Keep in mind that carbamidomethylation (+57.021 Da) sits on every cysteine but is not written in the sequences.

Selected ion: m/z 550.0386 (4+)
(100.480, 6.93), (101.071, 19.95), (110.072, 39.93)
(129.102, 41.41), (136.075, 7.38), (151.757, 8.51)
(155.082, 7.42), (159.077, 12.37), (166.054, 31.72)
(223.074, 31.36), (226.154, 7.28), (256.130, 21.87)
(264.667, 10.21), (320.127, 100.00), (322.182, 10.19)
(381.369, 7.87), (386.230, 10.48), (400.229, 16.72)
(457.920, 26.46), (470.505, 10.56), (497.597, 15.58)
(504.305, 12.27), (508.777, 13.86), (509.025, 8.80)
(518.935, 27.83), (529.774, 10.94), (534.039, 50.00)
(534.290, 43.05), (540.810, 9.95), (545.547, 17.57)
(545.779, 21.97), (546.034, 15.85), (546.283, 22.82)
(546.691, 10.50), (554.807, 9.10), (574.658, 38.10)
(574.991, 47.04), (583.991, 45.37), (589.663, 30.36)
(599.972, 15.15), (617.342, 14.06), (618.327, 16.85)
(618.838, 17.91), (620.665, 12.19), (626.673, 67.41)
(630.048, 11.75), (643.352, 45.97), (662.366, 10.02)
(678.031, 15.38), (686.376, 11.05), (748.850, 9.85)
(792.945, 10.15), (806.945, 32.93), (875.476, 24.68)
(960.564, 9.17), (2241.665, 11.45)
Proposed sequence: RKDKDKKNRSDIGAHQPGM[+15.9949] [0.99]
Mods: oxidation on M19; Elemental formula: C89H153N33O30S; Monoisotopic mass: 2196.1182 Da; Explained intensity: 64%; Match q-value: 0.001; Species: Homo sapiens; Measured neutral mass: 2196.125 Da
Annotation: imm Q (101.071), imm H (110.072), internal PG (155.082), y2-CH4SO (159.077), y1 (166.054), y2 (223.074), y3-CH4SO (256.130), b4++ (264.667), y3 (320.127), b5++ (322.182), b6++ (386.230), b3 (400.229), b11+++ (457.920), y14+++ (518.935), precursor-CH4SO++++ (534.039), precursor-CH4SO++++ M+1 (534.290), precursor-NH3++++ (545.779), precursor-NH3++++ M+1 (546.034), precursor-NH3++++ M+2 (546.283), b15+++ (583.991), y16+++ (599.972), b16+++ (626.673), b5 (643.352), b18+++ (678.031), b11++ (686.376), b14++ (806.945), b15++ (875.476)

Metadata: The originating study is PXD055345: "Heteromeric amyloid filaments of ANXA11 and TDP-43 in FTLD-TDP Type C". The sample was obtained from Homo sapiens. Experimental condition: material: prefrontal cortex, sarkosyl-insoluble filament extract; clinical group: FTLD-TDP type C; extract: sarkosyl-insoluble, chymotrypsin digest; fraction: 4. Digestion enzyme: chymotrypsin. Measured on Q Exactive Plus (HCD).